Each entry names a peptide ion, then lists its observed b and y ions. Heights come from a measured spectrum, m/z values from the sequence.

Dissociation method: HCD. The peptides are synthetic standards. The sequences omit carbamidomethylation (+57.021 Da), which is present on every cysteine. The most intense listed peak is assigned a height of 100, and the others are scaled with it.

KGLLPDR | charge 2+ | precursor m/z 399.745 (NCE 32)
175.119/29 (y1)
186.124/3 (b2)
290.146/1 (y2)
299.208/4 (b3)
387.199/36 (y3)
412.292/5 (b4)
500.283/20 (y4)
613.367/20 (y5)
624.372/2 (b6)
670.388/100 (y6)

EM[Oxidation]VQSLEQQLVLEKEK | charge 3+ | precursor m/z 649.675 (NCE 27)
147.113/7 (y1)
276.155/5 (y2)
277.085/20 (b2)
323.692/2 (y5++)
373.226/2 (y6++)
376.154/5 (b3)
404.250/12 (y3)
429.768/3 (y7++)
493.798/2 (y8++)
504.212/2 (b4)
533.293/12 (y4)
557.827/8 (y9++)
591.244/3 (b5)
622.348/24 (y10++)
646.377/28 (y5)
678.890/21 (y11++)
704.328/4 (b6)
722.406/100 (y12++)
745.445/29 (y6)
786.436/64 (y13++)
833.371/3 (b7)
835.970/69 (y14++)
858.529/19 (y7)
909.487/2 (y15++)
986.588/9 (y8)
1089.488/2 (b9)
1114.647/6 (y9)
1243.689/4 (y10)
1356.773/1 (y11)
1443.805/4 (y12)

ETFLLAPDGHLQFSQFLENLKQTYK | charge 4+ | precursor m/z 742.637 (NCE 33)
147.113/29 (y1)
231.098/32 (b2)
310.176/25 (y2)
378.166/42 (b3)
411.224/29 (y3)
447.756/11 (y7++)
471.258/5 (y11+++)
491.250/14 (b4)
512.277/15 (y8++)
539.282/34 (y4)
541.269/13 (b10++)
568.819/14 (y9++)
604.334/5 (b5)
642.353/19 (y10++)
667.377/48 (y5)
675.358/9 (y16+++)
694.365/16 (y17+++)
706.383/5 (y11++)
732.708/10 (y18+++)
749.899/13 (y12++)
765.059/100 (y19+++)
780.461/28 (y6)
788.738/62 (y20+++)
823.433/18 (y13++)
826.432/11 (y21+++)
887.451/16 (b8)
894.504/44 (y7)
944.004/19 (y15++)
1012.534/13 (y16++)
1023.547/71 (y8)
1041.044/10 (y17++)
1081.531/16 (b10)
1098.558/13 (y18++)
1136.631/42 (y9)
1147.084/34 (y19++)
1182.603/13 (y20++)
1283.699/23 (y10)
1773.917/6 (y14)

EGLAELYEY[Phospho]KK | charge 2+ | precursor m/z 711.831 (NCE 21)
147.113/19 (y1)
187.071/7 (b2)
275.208/6 (y2)
300.155/28 (b3)
371.193/22 (b4)
500.235/29 (b5)
518.237/31 (y3)
526.739/8 (y7++)
562.257/61 (y8++)
613.319/27 (b6)
618.799/44 (y9++)
647.310/72 (y10++)
776.383/12 (b7)
810.343/100 (y5)
905.425/7 (b8)
923.427/72 (y6)
1052.470/46 (y7)
1123.507/37 (y8)
1276.550/16 (b10)

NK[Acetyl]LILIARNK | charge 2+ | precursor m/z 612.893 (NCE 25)
147.113/8 (y1)
261.156/8 (y2)
285.156/100 (b2)
398.240/65 (b3)
417.257/10 (y3)
470.819/1 (y8++)
482.819/3 (b8++)
488.294/34 (y4)
511.324/33 (b4)
539.840/4 (b9++)
555.872/14 (y9++)
601.378/35 (y5)
624.408/22 (b5)
714.462/64 (y6)
737.492/7 (b6)
808.529/2 (b7)
827.546/77 (y7)
940.630/76 (y8)
964.630/6 (b8)
1078.673/5 (b9)

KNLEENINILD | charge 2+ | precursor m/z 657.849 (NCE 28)
134.045/2 (y1)
243.145/2 (b2)
247.129/76 (y2)
356.229/5 (b3)
360.213/4 (y3)
364.682/4 (b6++)
421.224/13 (b7++)
474.256/3 (y4)
478.246/54 (b8++)
485.272/8 (b4)
534.788/50 (b9++)
591.330/4 (b10++)
614.314/9 (b5)
728.357/22 (b6)
841.441/30 (b7)
955.484/100 (b8)
1068.568/100 (b9)

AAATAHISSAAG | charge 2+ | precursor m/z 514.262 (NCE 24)
143.081/36 (b2)
147.076/70 (y2)
214.119/11 (b3)
218.114/7 (y3)
305.146/4 (y4)
315.166/4 (b4)
362.193/2 (b8++)
386.203/1 (b5)
392.178/2 (y5)
405.709/26 (b9++)
441.227/76 (b10++)
443.225/5 (y10++)
476.746/43 (b11++)
478.743/3 (y11++)
505.262/16 (y6)
523.262/5 (b6)
636.346/9 (b7)
642.321/3 (y7)
713.358/7 (y8)
723.378/11 (b8)
810.410/32 (b9)
814.405/13 (y9)
881.448/100 (b10)
885.442/26 (y10)
952.485/2 (b11)
956.480/2 (y11)

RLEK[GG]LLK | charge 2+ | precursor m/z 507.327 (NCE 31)
147.113/80 (y1)
260.197/36 (y2)
321.190/5 (b4++)
373.281/6 (y3)
377.732/25 (b5++)
399.235/16 (b3)
434.274/13 (b6++)
615.419/6 (y4)
641.373/26 (b4)
754.457/80 (b5)
867.541/100 (b6)

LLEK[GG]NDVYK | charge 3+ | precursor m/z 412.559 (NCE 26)
147.113/62 (y1)
227.175/55 (b2)
310.176/100 (y2)
356.218/8 (b3)
409.245/47 (y3)
440.730/14 (y6++)
505.251/31 (y7++)
524.271/51 (y4)
561.793/86 (y8++)
638.314/60 (y5)
827.426/6 (b6)
880.452/30 (y6)
1009.495/7 (y7)

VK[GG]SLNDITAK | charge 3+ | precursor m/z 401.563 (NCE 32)
147.113/68 (y1)
218.150/43 (y2)
319.198/100 (y3)
342.214/21 (b2)
429.246/15 (b3)
432.282/25 (y4)
542.330/8 (b4)
547.309/30 (y5)
661.352/17 (y6)
771.400/12 (b6)
861.468/6 (y8)

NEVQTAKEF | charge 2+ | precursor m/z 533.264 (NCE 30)
166.086/97 (y1)
244.093/100 (b2)
343.161/49 (b3)
423.224/19 (y3)
494.261/19 (y4)
572.267/5 (b5)
595.309/38 (y5)
723.367/43 (y6)
822.436/46 (y7)
900.442/12 (b8)

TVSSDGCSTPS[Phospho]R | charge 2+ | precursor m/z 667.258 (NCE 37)
175.119/30 (y1)
201.123/100 (b2)
288.155/17 (b3)
627.250/7 (y5)
844.302/12 (y7)
992.399/11 (b10)
1133.393/14 (y10)